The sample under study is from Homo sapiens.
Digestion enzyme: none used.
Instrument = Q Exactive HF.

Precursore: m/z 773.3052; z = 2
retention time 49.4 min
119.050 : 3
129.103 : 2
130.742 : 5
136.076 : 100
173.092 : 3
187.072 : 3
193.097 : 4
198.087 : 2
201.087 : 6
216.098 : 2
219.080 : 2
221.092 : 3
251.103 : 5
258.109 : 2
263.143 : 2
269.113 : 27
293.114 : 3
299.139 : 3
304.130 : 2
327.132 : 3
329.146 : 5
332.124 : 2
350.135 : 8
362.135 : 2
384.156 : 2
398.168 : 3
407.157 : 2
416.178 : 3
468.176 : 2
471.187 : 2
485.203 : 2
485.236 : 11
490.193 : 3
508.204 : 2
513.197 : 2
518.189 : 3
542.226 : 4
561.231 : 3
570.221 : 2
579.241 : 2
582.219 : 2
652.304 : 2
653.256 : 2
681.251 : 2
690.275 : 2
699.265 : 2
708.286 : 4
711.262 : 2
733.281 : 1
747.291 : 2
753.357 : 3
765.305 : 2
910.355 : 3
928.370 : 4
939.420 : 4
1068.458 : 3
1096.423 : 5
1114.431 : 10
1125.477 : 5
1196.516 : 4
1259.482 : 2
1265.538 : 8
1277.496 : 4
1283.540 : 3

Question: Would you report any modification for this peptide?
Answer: No, none to report.

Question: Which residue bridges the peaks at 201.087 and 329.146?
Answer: The distance between the peaks is 128.059, which fits the residue mass of glutamine (Q), 128.059.

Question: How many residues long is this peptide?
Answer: 13 residues in total.

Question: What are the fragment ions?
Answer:
  269.113 y2 +YS
  201.087 b2 +AE
  329.146 b3 +Q
  416.178 b4 +S
  579.241 b5 +Y
  708.286 b6 +E
  765.305 b7 +G
  928.370 b8 +Y
  1114.431 b10 +EG
  1277.496 b11 +Y
  251.103 y2-H2O
  471.187 y4-H2O
  398.168 b4-H2O
  561.231 b5-H2O
  690.275 b6-H2O
  747.291 b7-H2O
  910.355 b8-H2O
  1096.423 b10-H2O
  1259.482 b11-H2O
  173.092 a2
  187.072 internal EG
  193.097 internal GY-CO
  198.087 internal QS-H2O
  216.098 internal QS
  221.092 internal GY
  258.109 internal EQ
  293.114 internal YE
  299.139 internal YY-CO
  327.132 internal YY
  332.124 internal YEG-H2O
  350.135 internal YEG
  384.156 internal GYY
  407.157 internal GYEG
  508.204 internal EQSY
  513.197 internal YEGY
  136.076 imm. Y

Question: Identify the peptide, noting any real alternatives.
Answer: AEQSYEGYEGYYS (prob. 99%)

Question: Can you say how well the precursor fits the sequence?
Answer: Calculated m/z: 773.3044; error: +1.0 ppm.

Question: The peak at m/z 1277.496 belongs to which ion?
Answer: Assignment for m/z 1277.496: b11, i.e. the first 11 residues (AEQSYEGYEGY), charge 1+.

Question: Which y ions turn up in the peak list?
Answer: y2.